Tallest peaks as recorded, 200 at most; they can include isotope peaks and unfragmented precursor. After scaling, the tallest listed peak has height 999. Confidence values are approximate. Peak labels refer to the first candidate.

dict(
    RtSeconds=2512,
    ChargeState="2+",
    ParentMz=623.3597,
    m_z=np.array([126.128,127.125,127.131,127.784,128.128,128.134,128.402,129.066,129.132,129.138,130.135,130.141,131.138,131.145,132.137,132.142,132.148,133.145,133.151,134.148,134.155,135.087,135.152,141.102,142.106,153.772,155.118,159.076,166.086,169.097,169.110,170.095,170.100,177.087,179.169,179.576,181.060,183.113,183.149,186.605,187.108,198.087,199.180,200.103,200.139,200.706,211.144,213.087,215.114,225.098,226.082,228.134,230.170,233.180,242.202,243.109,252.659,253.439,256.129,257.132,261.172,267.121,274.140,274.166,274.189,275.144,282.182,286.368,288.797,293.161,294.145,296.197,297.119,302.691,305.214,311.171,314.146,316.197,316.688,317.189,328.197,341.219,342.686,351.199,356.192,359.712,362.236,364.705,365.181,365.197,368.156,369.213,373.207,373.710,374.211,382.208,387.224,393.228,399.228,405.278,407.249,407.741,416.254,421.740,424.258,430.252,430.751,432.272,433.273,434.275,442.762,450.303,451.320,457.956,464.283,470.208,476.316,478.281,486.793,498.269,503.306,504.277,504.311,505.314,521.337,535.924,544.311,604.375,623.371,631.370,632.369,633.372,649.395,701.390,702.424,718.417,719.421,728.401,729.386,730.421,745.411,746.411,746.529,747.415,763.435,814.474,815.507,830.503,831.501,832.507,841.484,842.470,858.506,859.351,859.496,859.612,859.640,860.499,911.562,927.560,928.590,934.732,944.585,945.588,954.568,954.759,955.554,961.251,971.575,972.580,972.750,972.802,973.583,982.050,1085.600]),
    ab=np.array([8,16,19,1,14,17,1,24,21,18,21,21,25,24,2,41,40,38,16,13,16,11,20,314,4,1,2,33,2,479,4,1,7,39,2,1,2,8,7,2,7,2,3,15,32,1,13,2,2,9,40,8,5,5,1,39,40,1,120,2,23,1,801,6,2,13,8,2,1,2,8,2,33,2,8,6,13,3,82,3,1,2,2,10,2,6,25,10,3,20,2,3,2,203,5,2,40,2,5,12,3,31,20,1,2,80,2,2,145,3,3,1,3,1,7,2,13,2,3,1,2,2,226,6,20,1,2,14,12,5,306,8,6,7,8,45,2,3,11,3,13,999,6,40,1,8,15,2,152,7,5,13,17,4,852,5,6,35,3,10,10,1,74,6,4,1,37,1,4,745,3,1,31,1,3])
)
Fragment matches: y2 +AS = 177.087, y3 +P = 274.140, y4 +I = 387.224, b1 +(+304.21)-G = 362.236, b2 +A = 433.273, b3 +A = 504.311, b4 +Q = 632.369, b5 +N = 746.411, b6 +I = 859.496, b7 +I = 972.580, y2-H2O = 159.076, y3-H2O = 256.129, y4-H2O = 369.213, b5-H2O = 728.401, b5-NH3 = 729.386, b6-H2O = 841.484, b6-NH3 = 842.470, b7-H2O = 954.568, b7-NH3 = 955.554, a2 = 405.278, a3 = 476.316, a4 = 604.375, a5 = 718.417, a6 = 831.501, a7 = 944.585, int PA-CO = 141.102, int PA = 169.097, int IP-CO = 183.149, int AQ = 200.103, int NI-CO = 200.139, int IP = 211.144, int QN-CO = 215.114, int NI = 228.134, int QN = 243.109, int IPA = 282.182, int AQN = 314.146, int NII = 341.219, int QNI = 356.192, tag ion = 305.214, reporter ion = 126.128, reporter ion = 127.125, reporter ion = 127.131, reporter ion = 128.128, reporter ion = 128.134, reporter ion = 129.132, reporter ion = 129.138, reporter ion = 130.135, reporter ion = 130.141, reporter ion = 131.138, reporter ion = 131.145, reporter ion = 132.137, reporter ion = 132.142, reporter ion = 132.148, reporter ion = 133.145, reporter ion = 133.151, reporter ion = 134.148, reporter ion = 134.155, reporter ion = 135.152, int PA-CO iso1 = 142.106, int PA iso1 = 170.100, y3-H2O iso1 = 257.132, y3 iso1 = 275.144, b2 iso1 = 434.275, b3 iso1 = 505.314, b4 iso1 = 633.372, a5 iso1 = 719.421, b5 iso1 = 747.415, a6 iso1 = 832.507, b6 iso1 = 860.499, a7 iso1 = 945.588, b7 iso1 = 973.583
Ranking: {"(+304.21)-GAAQNIIPAS": "99%"}
Monoisotopic mass: 1244.7049 Da
Precursor mass error: -0.1 ppm
Intensity explained: 86%
Bond coverage: 8 of 9
Observed mass: 1244.705 Da
Peptide ends: one end was not made by the enzyme
Residues whose order the peaks leave open: A9-S10

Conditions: The material is from Mus musculus. Recorded for this sample: extract: streptavidin-enriched biotinylated proteins; fraction: fraction 5. Proteins were cut into peptides with trypsin. The fragmentation method was HCD.